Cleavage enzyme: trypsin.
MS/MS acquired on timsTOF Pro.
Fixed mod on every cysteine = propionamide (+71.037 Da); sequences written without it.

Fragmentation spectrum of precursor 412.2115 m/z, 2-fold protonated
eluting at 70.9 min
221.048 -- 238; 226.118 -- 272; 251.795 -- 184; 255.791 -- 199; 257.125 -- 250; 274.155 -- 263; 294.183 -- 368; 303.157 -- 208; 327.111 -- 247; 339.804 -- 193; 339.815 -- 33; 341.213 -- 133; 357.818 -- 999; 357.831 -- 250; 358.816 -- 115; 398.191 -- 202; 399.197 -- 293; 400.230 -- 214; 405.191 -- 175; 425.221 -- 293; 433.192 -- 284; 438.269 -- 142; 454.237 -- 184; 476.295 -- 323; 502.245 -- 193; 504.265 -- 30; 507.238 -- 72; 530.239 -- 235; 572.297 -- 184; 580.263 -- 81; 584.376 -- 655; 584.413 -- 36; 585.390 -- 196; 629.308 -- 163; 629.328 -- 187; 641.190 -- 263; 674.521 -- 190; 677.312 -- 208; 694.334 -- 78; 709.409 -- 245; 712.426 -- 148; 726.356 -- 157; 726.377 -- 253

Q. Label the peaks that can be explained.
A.
294.183	y2
399.197	b4
425.221	y3
502.245	a5
530.239	b5
572.297	y4
629.308	y5
677.312	b6
726.356	y6

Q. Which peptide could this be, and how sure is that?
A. PPGFMFK
Match probability: 0.99
Next best: none

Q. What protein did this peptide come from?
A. Myc box-dependent-interacting protein 1 (BIN1, O00499), residues 518 to 524.

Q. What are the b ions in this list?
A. b4, b5 and b6.

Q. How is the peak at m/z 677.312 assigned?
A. m/z 677.312 is b6: the first 6 residues (PPGFMF), charge 1+.